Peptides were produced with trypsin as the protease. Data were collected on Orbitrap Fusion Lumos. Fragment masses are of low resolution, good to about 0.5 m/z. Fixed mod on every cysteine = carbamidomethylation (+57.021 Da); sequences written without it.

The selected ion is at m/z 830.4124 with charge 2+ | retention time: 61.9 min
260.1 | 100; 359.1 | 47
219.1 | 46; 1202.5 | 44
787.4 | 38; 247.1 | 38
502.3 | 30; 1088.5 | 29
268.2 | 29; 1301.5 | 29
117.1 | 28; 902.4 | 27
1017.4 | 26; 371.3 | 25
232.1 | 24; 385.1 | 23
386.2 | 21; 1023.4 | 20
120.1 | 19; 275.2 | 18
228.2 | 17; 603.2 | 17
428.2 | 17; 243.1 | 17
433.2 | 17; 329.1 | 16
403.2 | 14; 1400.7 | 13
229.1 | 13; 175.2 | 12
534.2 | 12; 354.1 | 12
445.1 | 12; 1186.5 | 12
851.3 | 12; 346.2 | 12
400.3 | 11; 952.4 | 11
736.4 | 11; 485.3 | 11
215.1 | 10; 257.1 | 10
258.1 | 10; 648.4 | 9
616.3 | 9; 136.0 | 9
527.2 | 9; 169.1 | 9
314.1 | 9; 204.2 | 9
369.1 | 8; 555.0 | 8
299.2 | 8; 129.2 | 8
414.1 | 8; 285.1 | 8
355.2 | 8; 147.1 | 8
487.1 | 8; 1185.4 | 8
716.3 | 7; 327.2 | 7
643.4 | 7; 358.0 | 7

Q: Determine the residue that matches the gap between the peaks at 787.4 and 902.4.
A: Subtraction gives 115.0, which matches the residue mass of aspartate (D) (115.0).

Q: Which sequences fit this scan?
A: VCVVNADDALTMPVR
Confidence: 99%

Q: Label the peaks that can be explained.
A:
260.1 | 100 b2; 359.1 | 47 b3
219.1 | 46 unassigned; 1202.5 | 44 y11
787.4 | 38 y7; 247.1 | 38 unassigned
502.3 | 30 y4; 1088.5 | 29 y10
268.2 | 29 unassigned; 1301.5 | 29 y12
117.1 | 28 unassigned; 902.4 | 27 y8
1017.4 | 26 y9; 371.3 | 25 y3
232.1 | 24 a2; 385.1 | 23 unassigned
386.2 | 21 unassigned; 1023.4 | 20 unassigned
120.1 | 19 unassigned; 275.2 | 18 unassigned
228.2 | 17 unassigned; 603.2 | 17 y5
428.2 | 17 unassigned; 243.1 | 17 unassigned
433.2 | 17 unassigned; 329.1 | 16 unassigned
403.2 | 14 unassigned; 1400.7 | 13 y13
229.1 | 13 unassigned; 175.2 | 12 unassigned
534.2 | 12 unassigned; 354.1 | 12 y3-17
445.1 | 12 unassigned; 1186.5 | 12 unassigned
851.3 | 12 unassigned; 346.2 | 12 unassigned
400.3 | 11 unassigned; 952.4 | 11 unassigned
736.4 | 11 unassigned; 485.3 | 11 y4-17
215.1 | 10 unassigned; 257.1 | 10 y2-17
258.1 | 10 unassigned; 648.4 | 9 unassigned
616.3 | 9 unassigned; 136.0 | 9 unassigned
527.2 | 9 unassigned; 169.1 | 9 unassigned
314.1 | 9 unassigned; 204.2 | 9 unassigned
369.1 | 8 unassigned; 555.0 | 8 unassigned
299.2 | 8 unassigned; 129.2 | 8 unassigned
414.1 | 8 unassigned; 285.1 | 8 unassigned
355.2 | 8 unassigned; 147.1 | 8 unassigned
487.1 | 8 unassigned; 1185.4 | 8 y11-17
716.3 | 7 y6; 327.2 | 7 unassigned
643.4 | 7 b6; 358.0 | 7 unassigned

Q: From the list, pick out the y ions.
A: y3, y4, y5, y6, y7, y8, y9, y10, y11, y12 and y13.

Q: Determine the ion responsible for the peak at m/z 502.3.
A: m/z 502.3 corresponds to y4, i.e. the last 4 residues (MPVR), charge 1+.